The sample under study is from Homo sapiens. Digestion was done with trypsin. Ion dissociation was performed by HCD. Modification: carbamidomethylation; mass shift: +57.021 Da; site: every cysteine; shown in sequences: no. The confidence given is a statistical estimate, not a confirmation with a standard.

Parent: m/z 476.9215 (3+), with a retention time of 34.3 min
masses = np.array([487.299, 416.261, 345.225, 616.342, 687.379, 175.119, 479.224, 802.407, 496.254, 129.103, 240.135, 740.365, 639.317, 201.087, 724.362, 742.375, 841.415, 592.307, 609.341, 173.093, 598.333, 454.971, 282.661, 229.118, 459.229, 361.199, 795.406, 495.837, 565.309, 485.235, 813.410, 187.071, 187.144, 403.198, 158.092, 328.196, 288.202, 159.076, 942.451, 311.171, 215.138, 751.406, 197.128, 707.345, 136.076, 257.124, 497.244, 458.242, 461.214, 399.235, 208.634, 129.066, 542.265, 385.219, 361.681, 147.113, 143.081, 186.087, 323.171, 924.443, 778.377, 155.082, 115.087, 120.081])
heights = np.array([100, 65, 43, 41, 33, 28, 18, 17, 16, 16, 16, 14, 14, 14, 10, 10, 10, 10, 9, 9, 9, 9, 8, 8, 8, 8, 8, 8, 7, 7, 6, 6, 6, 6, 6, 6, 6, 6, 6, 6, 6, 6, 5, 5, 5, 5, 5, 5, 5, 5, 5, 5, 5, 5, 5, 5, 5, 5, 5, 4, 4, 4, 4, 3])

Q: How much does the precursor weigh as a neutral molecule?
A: It is 1427.743 Da, since (m/z − 1.00728) × 3 gives that value.

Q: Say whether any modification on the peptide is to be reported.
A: No modifications to list.

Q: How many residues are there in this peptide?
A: Residues: 14.

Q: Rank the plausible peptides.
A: EKAGQLDAEAAGLR
Estimated confidence: high

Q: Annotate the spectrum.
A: 175.119 y1, 288.202 y2, 345.225 y3, 416.261 y4, 208.634 y4^2, 487.299 y5, 616.342 y6, 687.379 y7, 802.407 y8, 742.375 b7, 813.410 b8, 942.451 b9, 158.092 y1-17, 328.196 y3-17, 399.235 y4-17, 598.333 y6-18, 240.135 b2-18, 311.171 b3-18, 496.254 b5-18, 609.341 b6-18, 724.362 b7-18, 795.406 b8-18, 924.443 b9-18, 115.087 AA-28 internal, 129.066 AG internal, 143.081 AA internal, 159.076 DA-28 internal, 173.093 AE-28 internal, 186.087 GQ internal, 187.071 DA internal, 201.087 AE internal, 229.118 LD internal, 257.124 AGQ internal, 385.219 KAGQ internal

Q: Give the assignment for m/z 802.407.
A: Identity of m/z 802.407: y8 - the last 8 residues (DAEAAGLR), charge 1+.